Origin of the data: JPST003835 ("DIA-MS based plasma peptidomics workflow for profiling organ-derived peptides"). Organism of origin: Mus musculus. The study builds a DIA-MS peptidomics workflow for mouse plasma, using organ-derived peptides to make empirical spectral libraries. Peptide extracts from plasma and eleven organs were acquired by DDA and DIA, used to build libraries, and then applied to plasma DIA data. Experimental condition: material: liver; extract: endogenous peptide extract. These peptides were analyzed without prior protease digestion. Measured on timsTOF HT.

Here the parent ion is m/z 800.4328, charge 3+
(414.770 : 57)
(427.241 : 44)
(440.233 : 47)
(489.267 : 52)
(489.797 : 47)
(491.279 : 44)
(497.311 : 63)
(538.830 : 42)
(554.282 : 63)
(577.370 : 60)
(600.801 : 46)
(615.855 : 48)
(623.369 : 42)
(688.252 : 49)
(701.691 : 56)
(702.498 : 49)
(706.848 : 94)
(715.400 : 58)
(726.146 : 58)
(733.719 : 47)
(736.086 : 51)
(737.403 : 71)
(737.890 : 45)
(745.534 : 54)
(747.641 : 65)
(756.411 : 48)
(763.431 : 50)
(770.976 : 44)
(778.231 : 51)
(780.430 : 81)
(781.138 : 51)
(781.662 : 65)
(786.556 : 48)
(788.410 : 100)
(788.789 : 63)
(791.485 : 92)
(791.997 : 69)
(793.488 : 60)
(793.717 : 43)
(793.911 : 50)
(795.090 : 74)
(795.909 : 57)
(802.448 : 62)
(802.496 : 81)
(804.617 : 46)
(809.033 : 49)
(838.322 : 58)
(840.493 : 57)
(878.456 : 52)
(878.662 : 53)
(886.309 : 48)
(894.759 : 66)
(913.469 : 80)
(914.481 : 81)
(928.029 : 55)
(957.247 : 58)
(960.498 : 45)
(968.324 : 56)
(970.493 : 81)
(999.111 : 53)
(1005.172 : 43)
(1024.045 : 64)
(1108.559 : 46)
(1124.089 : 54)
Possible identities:
1. (+42.01)-AAPAKGENLSLVVHGPGDIRLEN (low, 60%)
Neutral mass: 2398.277 Da
Peaks accounted for:
| m/z | ion |
|---|---|
| 913.469 | y8 |
| 970.493 | y9 |
| 554.282 | y10 2+ |
| 1024.045 | y19 2+ |
| 715.400 | b14 2+ |
| 878.456 | b18 2+ |